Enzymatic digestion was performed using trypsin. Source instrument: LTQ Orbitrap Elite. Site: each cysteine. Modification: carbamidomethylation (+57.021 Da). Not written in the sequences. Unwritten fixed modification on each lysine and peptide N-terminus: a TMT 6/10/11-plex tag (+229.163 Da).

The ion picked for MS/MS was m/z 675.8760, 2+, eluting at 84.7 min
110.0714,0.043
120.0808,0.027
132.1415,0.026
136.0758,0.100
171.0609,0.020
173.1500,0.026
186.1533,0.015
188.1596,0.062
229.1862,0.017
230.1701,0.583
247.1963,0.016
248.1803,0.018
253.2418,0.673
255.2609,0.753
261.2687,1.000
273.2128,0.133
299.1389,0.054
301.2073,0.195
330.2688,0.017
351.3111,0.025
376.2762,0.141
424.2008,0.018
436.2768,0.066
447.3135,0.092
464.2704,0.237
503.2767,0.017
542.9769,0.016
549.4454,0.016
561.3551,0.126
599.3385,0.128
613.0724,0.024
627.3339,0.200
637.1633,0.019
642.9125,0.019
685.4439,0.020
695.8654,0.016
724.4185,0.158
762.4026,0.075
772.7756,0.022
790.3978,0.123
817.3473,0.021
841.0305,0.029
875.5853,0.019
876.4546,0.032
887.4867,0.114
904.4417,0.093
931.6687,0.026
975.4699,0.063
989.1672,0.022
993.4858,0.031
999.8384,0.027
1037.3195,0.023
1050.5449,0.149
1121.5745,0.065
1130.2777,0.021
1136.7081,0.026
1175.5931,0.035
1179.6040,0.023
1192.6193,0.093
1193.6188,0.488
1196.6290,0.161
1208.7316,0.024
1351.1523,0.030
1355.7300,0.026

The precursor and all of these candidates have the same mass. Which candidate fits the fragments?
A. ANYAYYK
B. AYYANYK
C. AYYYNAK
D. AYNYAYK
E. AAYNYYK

The peptide is AYYYNAK (C). Matched b and y ion counts: 4 for A, 8 for B, 12 for C, 6 for D and 4 for E.

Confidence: almost certain, 99%
Assignments: Y immonium (136.0758), intact tag (230.1701), a1 (273.2128), b1 (301.2073), y1 (376.2762), a2 (436.2768), y2 (447.3135), b2 (464.2704), y3 (561.3551), a3 (599.3385), b3 (627.3339), y4 (724.4185), a4 (762.4026), b4 (790.3978), y5 (887.4867), b5 (904.4417), b6 (975.4699), y6 (1050.5449)